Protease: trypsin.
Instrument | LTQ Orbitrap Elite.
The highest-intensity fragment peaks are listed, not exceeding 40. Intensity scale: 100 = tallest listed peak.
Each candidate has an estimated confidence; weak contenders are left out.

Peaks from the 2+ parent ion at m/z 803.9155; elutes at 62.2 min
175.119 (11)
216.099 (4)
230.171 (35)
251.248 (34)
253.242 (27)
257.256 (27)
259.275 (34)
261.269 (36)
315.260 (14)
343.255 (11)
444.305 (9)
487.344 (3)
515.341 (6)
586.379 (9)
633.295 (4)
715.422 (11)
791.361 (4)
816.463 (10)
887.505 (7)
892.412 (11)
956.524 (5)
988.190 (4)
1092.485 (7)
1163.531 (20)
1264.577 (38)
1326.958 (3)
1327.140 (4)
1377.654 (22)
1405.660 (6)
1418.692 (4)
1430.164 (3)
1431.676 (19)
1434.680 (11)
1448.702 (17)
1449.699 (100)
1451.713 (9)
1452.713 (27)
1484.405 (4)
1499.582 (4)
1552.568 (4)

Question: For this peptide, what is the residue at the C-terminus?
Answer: Residue: arginine (R).

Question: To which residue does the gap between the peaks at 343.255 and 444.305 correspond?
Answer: With a residue mass of 101.048, threonine (T) matches the gap of 101.050.

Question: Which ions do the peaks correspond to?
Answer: 175.119 -> y1, 230.171 -> cleaved tag, 315.260 -> a1, 343.255 -> b1, 444.305 -> b2, 487.344 -> a3, 515.341 -> b3, 586.379 -> b4, 633.295 -> y5, 715.422 -> b5, 791.361 -> y7, 816.463 -> b6, 887.505 -> b7, 892.412 -> y8, 956.524 -> b8-H2O, 1092.485 -> y10, 1163.531 -> y11, 1264.577 -> y12

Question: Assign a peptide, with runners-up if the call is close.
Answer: (tmt)-LTAAETASQNSER
Reliability: 0.99
Lower-ranked matches: none

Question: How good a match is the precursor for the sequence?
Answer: +0.2 ppm, based on a calculated m/z of 803.9153.

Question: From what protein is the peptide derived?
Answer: Laminin, gamma 1 (MGAL_10B079776, A0A8B6GPC6), residues 1145 to 1157.